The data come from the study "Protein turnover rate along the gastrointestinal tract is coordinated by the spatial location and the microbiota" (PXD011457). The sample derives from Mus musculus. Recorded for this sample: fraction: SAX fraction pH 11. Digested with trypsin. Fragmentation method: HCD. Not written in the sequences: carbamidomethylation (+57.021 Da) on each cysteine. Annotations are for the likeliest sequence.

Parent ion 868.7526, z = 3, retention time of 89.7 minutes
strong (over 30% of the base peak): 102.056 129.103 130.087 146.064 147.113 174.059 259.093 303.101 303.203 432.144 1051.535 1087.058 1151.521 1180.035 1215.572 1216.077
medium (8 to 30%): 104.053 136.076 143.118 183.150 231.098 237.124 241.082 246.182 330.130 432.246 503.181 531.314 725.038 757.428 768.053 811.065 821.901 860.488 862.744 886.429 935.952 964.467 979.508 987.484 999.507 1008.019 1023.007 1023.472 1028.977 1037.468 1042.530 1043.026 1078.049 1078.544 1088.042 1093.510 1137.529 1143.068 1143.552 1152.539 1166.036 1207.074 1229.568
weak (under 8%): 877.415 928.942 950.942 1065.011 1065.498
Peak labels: 147.113 -> y1 +K, 246.182 -> y2 +V, 303.203 -> y3 +G, 432.246 -> y4 +E, 531.314 -> y5 +V, 757.428 -> y13 2+, 979.508 -> y18 2+, 1008.019 -> y19 2+ +G, 1051.535 -> y20 2+ +S, 1087.058 -> y21 2+ +A, 725.038 -> y21 3+, 768.053 -> y22 3+ +E, 811.065 -> y23 3+ +E, 174.059 -> b1 +(+42.01)-M, 303.101 -> b2 +E, 432.144 -> b3 +E, 503.181 -> b4 +A, 1037.468 -> b19 2+, 1151.521 -> b21 2+ +VE, 1180.035 -> b22 2+ +G, 1229.568 -> b23 2+ +V, 129.103 -> y1-H2O, 130.087 -> y1-NH3, 999.507 -> y19-NH3 2+, 1042.530 -> y20-H2O 2+, 1043.026 -> y20-NH3 2+, 1078.049 -> y21-H2O 2+, 1078.544 -> y21-NH3 2+, 1143.068 -> y22-NH3 2+, 146.064 -> a1, 862.744 -> p-H2O 3+, 231.098 -> EE-CO internal, 241.082 -> EE-H2O internal, 259.093 -> EE internal, 330.130 -> EEA internal, 102.056 -> Imm-E, 104.053 -> Imm-M
Possible identities:
- (+42.01)-MEEASGSAGNDRVRNLQSEVEGVK: firm
Mods: acetylation on the N-terminus
Precursor mass error: +4.4 ppm
Explained intensity: 74%
Source protein: Vesicle-associated membrane protein 8 (Vamp8, O70404)
Location: 1-24
Precursor neutral mass: 2603.236 Da
Residues the ladder does not order: S7-D11, R12-E19